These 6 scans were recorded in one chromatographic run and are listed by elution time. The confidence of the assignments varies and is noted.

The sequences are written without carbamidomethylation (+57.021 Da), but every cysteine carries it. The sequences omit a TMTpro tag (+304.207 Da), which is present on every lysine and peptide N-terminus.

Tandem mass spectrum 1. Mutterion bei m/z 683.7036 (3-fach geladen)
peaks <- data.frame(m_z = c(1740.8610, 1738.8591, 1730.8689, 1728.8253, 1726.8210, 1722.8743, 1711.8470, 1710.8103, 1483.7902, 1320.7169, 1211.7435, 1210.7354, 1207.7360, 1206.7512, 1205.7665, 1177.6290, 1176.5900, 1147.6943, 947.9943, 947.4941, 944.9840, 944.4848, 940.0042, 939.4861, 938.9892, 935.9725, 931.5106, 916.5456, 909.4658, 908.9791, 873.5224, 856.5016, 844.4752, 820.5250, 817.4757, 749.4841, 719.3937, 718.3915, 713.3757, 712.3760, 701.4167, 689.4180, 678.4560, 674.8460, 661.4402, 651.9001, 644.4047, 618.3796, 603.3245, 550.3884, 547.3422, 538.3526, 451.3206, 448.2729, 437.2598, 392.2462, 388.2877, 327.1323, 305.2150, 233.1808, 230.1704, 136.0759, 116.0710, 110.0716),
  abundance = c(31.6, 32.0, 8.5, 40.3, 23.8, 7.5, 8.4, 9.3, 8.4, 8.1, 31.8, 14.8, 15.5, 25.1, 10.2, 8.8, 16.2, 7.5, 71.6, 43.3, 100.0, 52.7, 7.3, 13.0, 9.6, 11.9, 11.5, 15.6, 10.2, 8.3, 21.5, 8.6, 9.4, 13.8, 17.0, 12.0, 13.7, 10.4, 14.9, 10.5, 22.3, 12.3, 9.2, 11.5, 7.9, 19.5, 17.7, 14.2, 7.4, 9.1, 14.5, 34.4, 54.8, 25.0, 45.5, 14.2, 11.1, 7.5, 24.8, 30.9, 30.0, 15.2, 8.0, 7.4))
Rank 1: SIRPDNMSE(me)YSK - probable, 90%
Theoretical neutral mass: 2048.0858 Da
Interpreted peaks: 136.0759 [imm. Y]; 305.2150 [whole tag]; 327.1323 [int(PDN)]; 392.2462 [b1]; 437.2598 [b5 2+]; 451.3206 [y1]; 538.3526 [y2]; 603.3245 [b8 2+]; 644.4047 [b3-NH3]; 674.8460 [b9 2+]; 701.4167 [y3]; 844.4752 [y4]; 931.5106 [y5]; 1176.5900 [y7]

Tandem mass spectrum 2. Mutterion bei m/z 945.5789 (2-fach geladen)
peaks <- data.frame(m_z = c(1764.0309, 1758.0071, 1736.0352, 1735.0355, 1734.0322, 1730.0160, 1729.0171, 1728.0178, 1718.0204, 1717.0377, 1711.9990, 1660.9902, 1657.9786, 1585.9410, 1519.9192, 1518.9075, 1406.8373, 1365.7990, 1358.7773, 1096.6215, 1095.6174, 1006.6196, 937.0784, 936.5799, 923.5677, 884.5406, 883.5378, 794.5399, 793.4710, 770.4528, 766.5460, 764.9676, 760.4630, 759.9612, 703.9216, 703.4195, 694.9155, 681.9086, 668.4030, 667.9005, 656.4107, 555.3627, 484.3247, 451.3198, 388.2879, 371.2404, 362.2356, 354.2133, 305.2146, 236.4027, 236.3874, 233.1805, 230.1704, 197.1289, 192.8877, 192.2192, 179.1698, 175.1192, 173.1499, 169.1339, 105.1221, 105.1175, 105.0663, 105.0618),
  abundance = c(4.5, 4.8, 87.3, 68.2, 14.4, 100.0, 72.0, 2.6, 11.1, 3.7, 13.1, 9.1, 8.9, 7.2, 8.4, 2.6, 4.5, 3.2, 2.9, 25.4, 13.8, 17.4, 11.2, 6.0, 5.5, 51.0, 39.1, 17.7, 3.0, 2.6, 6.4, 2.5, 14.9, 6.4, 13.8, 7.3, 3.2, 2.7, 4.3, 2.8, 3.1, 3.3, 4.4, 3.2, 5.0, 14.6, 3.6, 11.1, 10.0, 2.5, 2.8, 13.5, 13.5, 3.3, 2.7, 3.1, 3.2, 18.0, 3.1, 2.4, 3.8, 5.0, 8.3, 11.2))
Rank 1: GKPDLNTALPVR at M+1 - secure, 99%
Theoretical neutral mass: 1888.1391 Da; Protein match: Methyl-CpG-binding domain protein 3 (MBD3, O95983)
Interpreted peaks: 175.1192 [y1]; 305.2146 [whole tag]; 354.2133 [y3-NH3]; 362.2356 [b1]; 371.2404 [y3]; 484.3247 [y4]; 555.3627 [y5]; 656.4107 [y6]; 667.9005 [b7 2+]; 668.4030 [b7 2+ 13C]; 703.4195 [b8 2+]; 703.9216 [b8 2+ 13C]; 759.9612 [b9 2+]; 760.4630 [b9 2+ 13C]; 766.5460 [a2]; 770.4528 [y7]; 794.5399 [b2]; 883.5378 [y8]; 884.5406 [y8 13C]; 1006.6196 [b4]; 1095.6174 [y10]; 1096.6215 [y10 13C]; 1518.9075 [b9]; 1519.9192 [b9 13C]

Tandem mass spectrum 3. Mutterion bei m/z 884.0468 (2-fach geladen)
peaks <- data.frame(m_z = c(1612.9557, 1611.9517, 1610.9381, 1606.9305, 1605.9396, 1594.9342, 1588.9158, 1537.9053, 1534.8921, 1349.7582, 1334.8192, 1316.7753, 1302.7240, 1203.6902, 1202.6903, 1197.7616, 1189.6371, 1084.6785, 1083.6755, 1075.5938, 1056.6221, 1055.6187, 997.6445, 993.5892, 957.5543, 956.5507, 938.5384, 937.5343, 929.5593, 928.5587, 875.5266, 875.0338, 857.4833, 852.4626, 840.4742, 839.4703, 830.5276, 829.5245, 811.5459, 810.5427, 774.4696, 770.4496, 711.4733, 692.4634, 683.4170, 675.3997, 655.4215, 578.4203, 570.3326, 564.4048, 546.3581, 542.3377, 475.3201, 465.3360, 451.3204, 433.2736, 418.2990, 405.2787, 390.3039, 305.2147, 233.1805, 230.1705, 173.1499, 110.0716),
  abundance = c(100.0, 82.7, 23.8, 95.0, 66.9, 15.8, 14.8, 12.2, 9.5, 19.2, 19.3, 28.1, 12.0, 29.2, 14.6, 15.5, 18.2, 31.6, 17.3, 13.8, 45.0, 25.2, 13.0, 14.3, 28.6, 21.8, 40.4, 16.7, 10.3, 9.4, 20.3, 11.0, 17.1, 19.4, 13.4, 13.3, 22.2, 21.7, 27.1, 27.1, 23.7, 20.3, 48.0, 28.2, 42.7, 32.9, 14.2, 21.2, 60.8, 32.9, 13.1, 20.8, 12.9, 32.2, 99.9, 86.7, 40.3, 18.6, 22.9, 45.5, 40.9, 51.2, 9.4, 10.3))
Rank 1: QHLSSVVFIK at M+1 - secure, 99%
Theoretical neutral mass: 1765.0747 Da; Protein match: Eukaryotic translation elongation factor 1 epsilon-1 (EEF1E1, O43324)
Interpreted peaks: 110.0716 [imm. H]; 305.2147 [whole tag]; 405.2787 [a1]; 433.2736 [b1]; 451.3204 [y1]; 542.3377 [y7 2+]; 564.4048 [y2]; 570.3326 [b2]; 655.4215 [a3]; 683.4170 [b3]; 711.4733 [y3]; 770.4496 [b4]; 810.5427 [y4]; 811.5459 [y4 13C]; 839.4703 [b5-H2O]; 840.4742 [b5-H2O 13C]; 857.4833 [b5]; 875.0338 [precursor-NH3 2+]; 928.5587 [a6]; 929.5593 [a6 13C]; 938.5384 [b6-H2O]; 956.5507 [b6]; 957.5543 [b6 13C]; 1055.6187 [b7]; 1056.6221 [b7 13C]; 1083.6755 [y7]; 1084.6785 [y7 13C]; 1202.6903 [b8]; 1203.6902 [b8 13C]

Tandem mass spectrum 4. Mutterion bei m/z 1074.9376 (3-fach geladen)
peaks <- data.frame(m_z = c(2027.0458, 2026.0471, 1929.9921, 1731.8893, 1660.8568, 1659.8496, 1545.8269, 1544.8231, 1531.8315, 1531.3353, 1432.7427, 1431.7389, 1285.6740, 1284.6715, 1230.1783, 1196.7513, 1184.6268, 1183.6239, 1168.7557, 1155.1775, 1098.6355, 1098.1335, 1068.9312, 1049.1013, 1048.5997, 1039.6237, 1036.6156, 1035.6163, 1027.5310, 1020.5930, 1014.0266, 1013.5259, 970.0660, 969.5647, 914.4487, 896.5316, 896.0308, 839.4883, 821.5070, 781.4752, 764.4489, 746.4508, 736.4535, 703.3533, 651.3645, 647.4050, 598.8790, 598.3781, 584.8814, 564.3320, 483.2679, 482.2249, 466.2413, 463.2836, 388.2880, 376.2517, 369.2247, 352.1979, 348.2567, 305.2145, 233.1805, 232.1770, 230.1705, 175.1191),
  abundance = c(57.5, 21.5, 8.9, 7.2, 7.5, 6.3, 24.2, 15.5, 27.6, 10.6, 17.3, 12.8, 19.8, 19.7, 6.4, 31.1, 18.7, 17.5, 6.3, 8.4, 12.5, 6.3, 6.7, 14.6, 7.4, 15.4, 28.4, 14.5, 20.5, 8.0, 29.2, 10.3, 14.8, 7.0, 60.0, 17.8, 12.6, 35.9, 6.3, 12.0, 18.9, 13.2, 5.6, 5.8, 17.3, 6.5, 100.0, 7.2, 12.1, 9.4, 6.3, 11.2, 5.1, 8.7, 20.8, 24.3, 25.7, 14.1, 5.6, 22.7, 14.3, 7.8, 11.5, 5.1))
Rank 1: ASTSLKPPTADLFTGVLPNGYNPPR at M+1 - secure, 99%
Theoretical neutral mass: 3220.7741 Da; Protein match: Lysosomal alpha-mannosidase (MAN2B1, O00754)
Interpreted peaks: 175.1191 [y1]; 305.2145 [whole tag]; 348.2567 [a1]; 352.1979 [y3-NH3]; 369.2247 [y3]; 376.2517 [b1]; 463.2836 [b2]; 466.2413 [y4-NH3]; 482.2249 [int(PPTAD)]; 483.2679 [y4]; 564.3320 [b3]; 598.8790 [b6 2+]; 647.4050 [b7 2+]; 651.3645 [b4]; 703.3533 [y6]; 736.4535 [a5]; 746.4508 [b9 2+]; 764.4489 [b5]; 839.4883 [b11 2+]; 896.0308 [b12 2+]; 896.5316 [b12 2+ 13C]; 914.4487 [y8]; 969.5647 [b13 2+]; 970.0660 [b13 2+ 13C]; 1013.5259 [y19 2+]; 1014.0266 [y19 2+ 13C]; 1027.5310 [y9]; 1048.5997 [b15 2+]; 1049.1013 [b15 2+ 13C]; 1068.9312 [precursor-NH3 3+]; 1098.1335 [b16 2+]; 1098.6355 [b16 2+ 13C]; 1168.7557 [a6]; 1183.6239 [y11]; 1184.6268 [y11 13C]; 1196.7513 [b6]; 1284.6715 [y12]; 1285.6740 [y12 13C]; 1431.7389 [y13]; 1432.7427 [y13 13C]; 1544.8231 [y14]; 1545.8269 [y14 13C]; 1659.8496 [y15]; 1660.8568 [y15 13C]; 2026.0471 [y19]; 2027.0458 [y19 13C]

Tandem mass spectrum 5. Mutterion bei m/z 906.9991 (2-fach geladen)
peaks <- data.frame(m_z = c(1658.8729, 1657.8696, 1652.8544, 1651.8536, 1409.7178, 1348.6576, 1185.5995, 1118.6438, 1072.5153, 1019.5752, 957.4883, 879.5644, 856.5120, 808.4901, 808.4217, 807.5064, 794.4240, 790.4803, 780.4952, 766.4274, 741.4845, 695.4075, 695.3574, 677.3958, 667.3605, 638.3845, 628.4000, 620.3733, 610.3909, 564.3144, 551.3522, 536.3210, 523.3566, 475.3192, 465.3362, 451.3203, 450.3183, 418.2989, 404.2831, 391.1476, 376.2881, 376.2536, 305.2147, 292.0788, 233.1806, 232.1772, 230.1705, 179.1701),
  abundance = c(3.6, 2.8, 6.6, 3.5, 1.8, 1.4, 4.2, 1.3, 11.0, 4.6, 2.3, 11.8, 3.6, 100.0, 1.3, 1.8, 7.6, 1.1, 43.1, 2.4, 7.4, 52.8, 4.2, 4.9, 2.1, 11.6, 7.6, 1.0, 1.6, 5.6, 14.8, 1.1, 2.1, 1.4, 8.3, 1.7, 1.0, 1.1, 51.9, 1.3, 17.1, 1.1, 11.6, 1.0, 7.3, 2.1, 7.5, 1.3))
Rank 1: no peptide assigned

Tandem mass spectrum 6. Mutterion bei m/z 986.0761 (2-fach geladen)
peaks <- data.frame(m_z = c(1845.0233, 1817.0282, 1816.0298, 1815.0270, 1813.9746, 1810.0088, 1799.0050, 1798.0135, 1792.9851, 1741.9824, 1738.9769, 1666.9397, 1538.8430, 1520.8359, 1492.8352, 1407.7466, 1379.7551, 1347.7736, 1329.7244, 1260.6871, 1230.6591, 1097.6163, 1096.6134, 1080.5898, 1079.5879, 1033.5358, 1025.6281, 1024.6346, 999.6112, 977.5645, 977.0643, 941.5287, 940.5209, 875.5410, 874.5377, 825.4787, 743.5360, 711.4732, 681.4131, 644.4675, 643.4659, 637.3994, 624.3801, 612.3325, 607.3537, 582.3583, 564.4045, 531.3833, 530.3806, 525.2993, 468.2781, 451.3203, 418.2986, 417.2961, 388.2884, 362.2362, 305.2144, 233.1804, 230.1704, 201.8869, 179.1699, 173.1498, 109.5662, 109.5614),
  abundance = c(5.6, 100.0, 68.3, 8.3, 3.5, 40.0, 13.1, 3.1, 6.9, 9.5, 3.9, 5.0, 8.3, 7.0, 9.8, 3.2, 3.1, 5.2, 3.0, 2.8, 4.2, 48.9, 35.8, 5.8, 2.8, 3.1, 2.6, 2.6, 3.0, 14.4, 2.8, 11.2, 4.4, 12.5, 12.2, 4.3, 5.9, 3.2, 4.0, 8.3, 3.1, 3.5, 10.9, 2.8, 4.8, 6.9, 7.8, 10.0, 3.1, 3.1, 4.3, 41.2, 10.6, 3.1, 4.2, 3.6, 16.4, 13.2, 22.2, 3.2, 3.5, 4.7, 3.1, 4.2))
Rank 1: YRPLFDYFLK at M+1 - secure, 99%
Theoretical neutral mass: 1969.1323 Da; Protein match: Isoleucine--tRNA ligase, cytoplasmic (IARS1, P41252)
Interpreted peaks: 305.2144 [whole tag]; 451.3203 [y1]; 468.2781 [b1]; 564.4045 [y2]; 607.3537 [b2-NH3]; 624.3801 [b2]; 711.4732 [y3]; 874.5377 [y4]; 875.5410 [y4 13C]; 977.0643 [precursor-NH3 2+]; 977.5645 [precursor-NH3 2+ 13C]; 1079.5879 [b6-NH3]; 1080.5898 [b6-NH3 13C]; 1096.6134 [b6]; 1097.6163 [b6 13C]

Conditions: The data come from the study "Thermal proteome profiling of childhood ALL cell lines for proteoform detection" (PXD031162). Derived from Homo sapiens. Cells heated 3 min at 8 temperatures (41–63 °C), freeze-thaw lysis, soluble fraction digested with Lys-C/trypsin, TMTpro 16-plex labeled (two cell lines per set), HiRIEF fractionation (pI 3-10), nanoLC C18 on Q Exactive HF, DDA top5 HCD. The sample: material: cells; health: childhood B cell precursor acute lymphoblastic leukemia; extract: soluble protein after heat treatment; fraction: 56. Enzyme used for proteolysis: trypsin. The instrument in this experiment was Q Exactive HF; ions were fragmented by HCD.